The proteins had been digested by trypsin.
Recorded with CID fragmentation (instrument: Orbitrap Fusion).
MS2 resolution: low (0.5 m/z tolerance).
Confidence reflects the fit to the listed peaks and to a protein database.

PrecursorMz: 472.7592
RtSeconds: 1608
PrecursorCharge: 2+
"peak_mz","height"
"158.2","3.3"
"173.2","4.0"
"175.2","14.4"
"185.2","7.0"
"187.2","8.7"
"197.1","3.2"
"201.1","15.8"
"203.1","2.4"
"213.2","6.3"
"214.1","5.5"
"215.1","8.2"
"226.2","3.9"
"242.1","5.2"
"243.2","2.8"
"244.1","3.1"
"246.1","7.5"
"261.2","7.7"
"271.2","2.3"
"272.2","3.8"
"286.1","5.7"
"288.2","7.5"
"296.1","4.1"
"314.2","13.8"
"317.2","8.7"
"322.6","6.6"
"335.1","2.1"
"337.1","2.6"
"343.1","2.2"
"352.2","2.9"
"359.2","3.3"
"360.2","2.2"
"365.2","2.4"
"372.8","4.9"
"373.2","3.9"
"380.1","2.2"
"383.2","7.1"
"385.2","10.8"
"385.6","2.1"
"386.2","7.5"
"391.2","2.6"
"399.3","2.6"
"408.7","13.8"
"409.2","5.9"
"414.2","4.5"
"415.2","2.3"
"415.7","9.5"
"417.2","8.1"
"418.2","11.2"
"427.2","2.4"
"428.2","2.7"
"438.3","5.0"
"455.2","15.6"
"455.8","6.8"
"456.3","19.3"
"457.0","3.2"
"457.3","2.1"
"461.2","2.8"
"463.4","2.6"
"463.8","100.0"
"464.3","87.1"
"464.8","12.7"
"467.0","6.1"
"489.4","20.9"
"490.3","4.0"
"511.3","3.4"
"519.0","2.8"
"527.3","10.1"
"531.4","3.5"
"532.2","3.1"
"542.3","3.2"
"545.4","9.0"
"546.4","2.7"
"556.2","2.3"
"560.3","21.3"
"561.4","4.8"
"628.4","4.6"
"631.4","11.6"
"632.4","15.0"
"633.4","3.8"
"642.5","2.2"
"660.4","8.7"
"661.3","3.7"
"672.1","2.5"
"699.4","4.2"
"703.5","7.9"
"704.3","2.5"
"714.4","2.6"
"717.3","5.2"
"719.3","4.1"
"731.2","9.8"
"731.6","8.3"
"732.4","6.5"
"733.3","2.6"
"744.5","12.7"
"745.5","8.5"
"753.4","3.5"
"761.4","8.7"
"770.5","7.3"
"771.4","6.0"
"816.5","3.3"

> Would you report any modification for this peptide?
Nope.

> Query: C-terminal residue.
Arginine [R].

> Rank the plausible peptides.
AELAAATAAR [almost certain]

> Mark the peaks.
463.8: p-H2O²⁺, 560.3: y6, 489.4: y5, 456.3: b5, 201.1: b2, 175.2: y1, 314.2: b3, 744.5: y8, 631.4: y7, 418.2: y4, 385.2: b4, 527.3: b6, 317.2: y3, 246.1: y2, 770.5: b9, 438.3: b5-H2O, 561.4: y6 isotope, 628.4: b7, 699.4: b8, 490.3: y5 isotope, 173.2: a2, 158.2: y1-NH3

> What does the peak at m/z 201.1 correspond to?
At m/z 201.1 the ion is b2, which denotes the first 2 residues (AE), charge 1+.